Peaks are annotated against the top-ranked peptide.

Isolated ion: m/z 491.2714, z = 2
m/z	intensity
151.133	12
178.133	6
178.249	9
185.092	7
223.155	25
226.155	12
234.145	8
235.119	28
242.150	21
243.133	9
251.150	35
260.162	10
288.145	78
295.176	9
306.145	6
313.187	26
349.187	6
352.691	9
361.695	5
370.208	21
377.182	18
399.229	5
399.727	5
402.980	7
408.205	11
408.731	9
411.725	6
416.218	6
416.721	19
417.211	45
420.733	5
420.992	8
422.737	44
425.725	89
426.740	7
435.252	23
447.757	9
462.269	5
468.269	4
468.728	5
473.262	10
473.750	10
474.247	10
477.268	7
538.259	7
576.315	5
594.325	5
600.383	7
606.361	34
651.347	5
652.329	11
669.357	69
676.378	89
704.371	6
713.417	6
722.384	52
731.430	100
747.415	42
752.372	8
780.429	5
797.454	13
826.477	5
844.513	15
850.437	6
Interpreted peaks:
260.162  y2 +QL
669.357  y6
797.454  y7 +K
399.229  y7++
447.757  y8++ +P
185.092  b2 +SP
313.187  b3 +K
594.325  b6 +PPS
722.384  b7 +Q
361.695  b7++
850.437  b8 +Q
425.725  b8++
242.150  y2-H2O
243.133  y2-NH3
370.208  y3-H2O
651.347  y6-H2O
652.329  y6-NH3
780.429  y7-NH3
295.176  b3-H2O
576.315  b6-H2O
704.371  b7-H2O
352.691  b7-H2O++
416.721  b8-H2O++
417.211  b8-NH3++
538.259  int(PPSQQ)
Shortlist:
1) SPKPPSQQL, 99%
Formula: C43H72N12O14 | Backbone bonds with an ion: 6 of 8 | Protein match: Inactive histone-lysine N-methyltransferase 2E (KMT2E, Q8IZD2)

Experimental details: The biological material was derived from Homo sapiens. Sample details: material: CD34-enriched hematopoietic progenitor cells from mobilized blood; clinical group: benign (no hematological malignancy); extract: HLA class I peptides (W6/32 immunoaffinity); method: nano-LC-MS/MS, Orbitrap Fusion Lumos, CID, positive. These peptides were analyzed without prior protease digestion. The fragments were produced by CID.